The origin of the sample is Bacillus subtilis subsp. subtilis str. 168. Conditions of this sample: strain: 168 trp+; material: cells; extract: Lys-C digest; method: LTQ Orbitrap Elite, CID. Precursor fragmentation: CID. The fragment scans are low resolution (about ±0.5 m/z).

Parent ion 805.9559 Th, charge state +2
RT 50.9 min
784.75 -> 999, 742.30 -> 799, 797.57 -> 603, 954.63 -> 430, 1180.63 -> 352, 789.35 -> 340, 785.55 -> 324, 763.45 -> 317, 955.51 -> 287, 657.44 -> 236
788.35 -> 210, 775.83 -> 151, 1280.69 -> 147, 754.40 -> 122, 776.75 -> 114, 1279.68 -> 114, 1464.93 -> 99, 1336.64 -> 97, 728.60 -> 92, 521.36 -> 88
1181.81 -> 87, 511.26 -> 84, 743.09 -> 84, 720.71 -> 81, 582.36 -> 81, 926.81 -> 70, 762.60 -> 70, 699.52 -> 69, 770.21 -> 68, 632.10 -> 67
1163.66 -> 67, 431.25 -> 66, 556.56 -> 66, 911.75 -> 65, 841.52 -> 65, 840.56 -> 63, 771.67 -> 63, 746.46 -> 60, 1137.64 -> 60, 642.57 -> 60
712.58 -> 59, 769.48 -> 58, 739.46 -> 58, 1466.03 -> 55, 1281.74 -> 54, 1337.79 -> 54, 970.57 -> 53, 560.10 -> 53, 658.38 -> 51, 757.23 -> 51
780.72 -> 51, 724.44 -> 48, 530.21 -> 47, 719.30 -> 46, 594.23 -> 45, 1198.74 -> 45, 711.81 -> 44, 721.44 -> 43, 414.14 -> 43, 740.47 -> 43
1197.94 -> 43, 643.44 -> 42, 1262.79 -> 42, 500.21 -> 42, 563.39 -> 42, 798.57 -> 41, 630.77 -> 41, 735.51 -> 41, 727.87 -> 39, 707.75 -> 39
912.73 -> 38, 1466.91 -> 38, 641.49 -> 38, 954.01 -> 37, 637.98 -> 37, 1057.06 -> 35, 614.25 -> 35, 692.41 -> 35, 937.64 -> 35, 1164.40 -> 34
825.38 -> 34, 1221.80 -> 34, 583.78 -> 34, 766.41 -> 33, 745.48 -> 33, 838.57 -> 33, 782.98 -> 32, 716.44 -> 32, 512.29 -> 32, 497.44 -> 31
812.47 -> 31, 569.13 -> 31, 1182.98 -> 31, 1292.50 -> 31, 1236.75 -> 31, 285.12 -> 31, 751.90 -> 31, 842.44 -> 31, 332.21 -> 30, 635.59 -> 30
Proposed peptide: [Carbamyl]-LTRGLGAGANPEVGKK
Posterior probability: 85%
Not ruled out: nothing close
Monoisotopic mass: 1609.8900 Da
Error: +4.5 ppm
Explained intensity: 25%
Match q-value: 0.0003
Taxon: Bacillus subtilis
Order not fixed by the main ion series: L1-G6, P11-E12
Peak labels: y3 at 332.21, y4 at 431.25, b6 at 641.49, y6 at 657.44, y6 13C at 658.38, b7 at 712.58, y7-NH3 at 754.40, b8 at 769.48, b9 at 840.56, b10 at 954.63, b10 13C at 955.51, y10 at 970.57, b12-NH3 at 1163.66, b12 at 1180.63, b12 13C at 1181.81, b13 at 1279.68, b14 at 1336.64, b14 13C at 1337.79, b15 at 1464.93, b15 13C at 1466.03